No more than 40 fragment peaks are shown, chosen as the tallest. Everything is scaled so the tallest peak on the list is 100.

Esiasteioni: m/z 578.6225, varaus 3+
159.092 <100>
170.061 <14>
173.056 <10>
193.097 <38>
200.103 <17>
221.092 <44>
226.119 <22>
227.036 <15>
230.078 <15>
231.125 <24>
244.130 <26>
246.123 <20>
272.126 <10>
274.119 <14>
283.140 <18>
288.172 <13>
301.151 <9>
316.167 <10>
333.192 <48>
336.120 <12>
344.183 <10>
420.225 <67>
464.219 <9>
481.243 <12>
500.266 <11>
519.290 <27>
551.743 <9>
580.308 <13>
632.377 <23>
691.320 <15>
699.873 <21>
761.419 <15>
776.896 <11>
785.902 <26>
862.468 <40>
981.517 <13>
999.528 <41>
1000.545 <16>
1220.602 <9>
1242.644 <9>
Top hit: YGDGVDKHTELVSWK
Confidence: high, 99%
Molecular formula: C78H116N20O25 | Error: +2.1 ppm | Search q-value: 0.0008 | Observed mass: 1732.846 Da | Residues the ladder does not order: G4-V5, D6-K7, W14-K15
What each peak is: {"159.092": "immonium W", "173.056": "int(GD)", "193.097": "a2", "221.092": "b2", "230.078": "int(GDG)", "244.130": "int(DK)", "246.123": "int(SW-CO)", "272.126": "int(DGV)", "274.119": "int(SW)", "316.167": "y2-NH3", "333.192": "y2", "336.120": "b3", "344.183": "int(TEL)", "420.225": "y3", "481.243": "int(HTEL)", "500.266": "y8++", "519.290": "y4", "551.743": "b10++", "632.377": "y5", "699.873": "y12++", "761.419": "y6", "776.896": "y14-H2O++", "785.902": "y14++", "862.468": "y7", "981.517": "y8-H2O", "999.528": "y8", "1242.644": "y10"}

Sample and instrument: The sample comes from Bombyx mori. Conditions of this sample: material: whole animal; time: egg, freshly laid (white); stage: egg. Digested with trypsin. How were the spectra acquired? On Orbitrap Exploris 480, using HCD.